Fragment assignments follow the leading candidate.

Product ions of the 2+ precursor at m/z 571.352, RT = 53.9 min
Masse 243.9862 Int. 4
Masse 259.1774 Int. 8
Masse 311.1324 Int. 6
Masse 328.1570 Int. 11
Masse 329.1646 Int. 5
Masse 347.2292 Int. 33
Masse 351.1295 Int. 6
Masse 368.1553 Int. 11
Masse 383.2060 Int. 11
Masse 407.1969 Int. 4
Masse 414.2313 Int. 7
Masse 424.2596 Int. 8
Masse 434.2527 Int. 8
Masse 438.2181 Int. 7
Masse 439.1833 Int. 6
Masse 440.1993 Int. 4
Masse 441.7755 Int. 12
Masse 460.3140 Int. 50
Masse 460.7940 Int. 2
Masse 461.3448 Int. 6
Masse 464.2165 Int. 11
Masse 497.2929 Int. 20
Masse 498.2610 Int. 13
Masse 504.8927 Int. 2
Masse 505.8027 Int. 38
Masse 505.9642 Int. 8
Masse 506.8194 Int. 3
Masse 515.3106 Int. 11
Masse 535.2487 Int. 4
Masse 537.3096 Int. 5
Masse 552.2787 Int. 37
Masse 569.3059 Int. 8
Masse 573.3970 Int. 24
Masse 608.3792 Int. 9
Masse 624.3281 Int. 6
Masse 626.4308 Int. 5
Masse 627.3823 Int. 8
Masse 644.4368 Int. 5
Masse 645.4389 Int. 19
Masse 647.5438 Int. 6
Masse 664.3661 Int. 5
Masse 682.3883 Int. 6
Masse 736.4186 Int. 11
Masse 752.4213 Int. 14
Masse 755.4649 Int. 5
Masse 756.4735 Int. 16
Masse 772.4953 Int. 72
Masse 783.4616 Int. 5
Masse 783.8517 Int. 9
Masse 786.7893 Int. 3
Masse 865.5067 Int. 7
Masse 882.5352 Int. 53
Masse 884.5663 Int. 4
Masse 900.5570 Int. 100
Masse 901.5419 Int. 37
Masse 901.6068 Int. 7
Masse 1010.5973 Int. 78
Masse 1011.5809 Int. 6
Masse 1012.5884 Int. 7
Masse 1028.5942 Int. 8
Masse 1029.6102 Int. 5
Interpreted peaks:
347.2292 → y3
460.3140 → y4
573.3970 → y5
644.4368 → y6
772.4953 → y7
900.5570 → y8
569.3059 → b5
682.3883 → b6
626.4308 → y6-H2O
755.4649 → y7-NH3
882.5352 → y8-H2O
441.7755 → y8-H2O^2
1010.5973 → y9-H2O
1011.5809 → y9-NH3
505.8027 → y9-H2O^2
552.2787 → b5-NH3
1012.5884 → y9-NH3 isotope
Rank 1: IQQQALLSLK
Probability correct: 0.99
Modifications: none
Formula: C51H92N14O15
Intensity explained: 59%
Backbone bonds with an ion: 6 of 9
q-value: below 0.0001
From protein: SnoaL-like domain-containing protein (SAMN05444388_11556, A0A1M5UZJ3)
Protein positions: 141-150
Taxon: Flavobacterium johnsoniae
Measured neutral mass: 1140.689 Da
Residues whose order the peaks leave open: I1-Q2, S8-K10

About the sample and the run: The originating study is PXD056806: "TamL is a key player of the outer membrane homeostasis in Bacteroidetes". The sample under study is from Flavobacterium johnsoniae. The sample: medium: CYE medium. The proteins underwent trypsin digestion. For these measurements the instrument was timsTOF Pro.